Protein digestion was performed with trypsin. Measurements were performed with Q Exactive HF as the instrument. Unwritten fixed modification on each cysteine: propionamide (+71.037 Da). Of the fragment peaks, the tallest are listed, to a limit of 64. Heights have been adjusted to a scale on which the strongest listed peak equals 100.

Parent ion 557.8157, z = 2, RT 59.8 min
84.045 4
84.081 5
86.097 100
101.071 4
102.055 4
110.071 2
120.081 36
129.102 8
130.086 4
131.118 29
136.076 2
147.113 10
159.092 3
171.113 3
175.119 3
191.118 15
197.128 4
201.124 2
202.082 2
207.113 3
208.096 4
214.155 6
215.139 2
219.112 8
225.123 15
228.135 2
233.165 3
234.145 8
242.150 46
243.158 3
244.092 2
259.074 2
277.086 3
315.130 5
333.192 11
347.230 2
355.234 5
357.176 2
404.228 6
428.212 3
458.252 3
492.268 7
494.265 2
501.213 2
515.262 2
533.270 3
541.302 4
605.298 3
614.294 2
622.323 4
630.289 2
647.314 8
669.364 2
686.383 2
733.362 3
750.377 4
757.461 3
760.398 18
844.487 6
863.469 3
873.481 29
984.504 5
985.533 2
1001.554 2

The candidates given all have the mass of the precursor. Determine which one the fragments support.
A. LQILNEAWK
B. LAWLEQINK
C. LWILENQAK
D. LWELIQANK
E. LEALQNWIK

A
Ion matches (b and y): 9 for A, 2 for B, 2 for C, 2 for D and 3 for E.

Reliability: secure
Labelled peaks: 86.097 [imm(L/I)], 242.150 [b(2)], 873.481 [y(7)], 760.398 [y(6)], 225.123 [b(2)-NH3], 333.192 [y(2)], 147.113 [y(1)], 647.314 [y(5)], 129.102 [y(1)-H2O], 492.268 [y(8)-H2O^2], 404.228 [y(3)], 214.155 [a(2)], 315.130 [int NEA], 355.234 [b(3)], 84.081 [imm(K-NH3)], 130.086 [y(1)-NH3], 84.045 [imm(E-H2O)], 101.071 [imm(Q)], 102.055 [imm(E)], 533.270 [y(4)], 428.212 [int LNEA], 159.092 [imm(W)], 244.092 [int NE], 357.176 [int LNE], 228.135 [int LN], 515.262 [y(4)-H2O], 501.213 [int NEAW], 630.289 [y(5)-NH3]
Apparently also in the isolation window: FAGGSLEM(+15.99)LQQM(+15.99)ISK [z=3] - 219.112 [b(2)], 234.145 [y(2)], 347.230 [y(3)], 494.265 [y(4)], 622.323 [y(5)], 750.377 [y(6)], 863.469 [y(7)]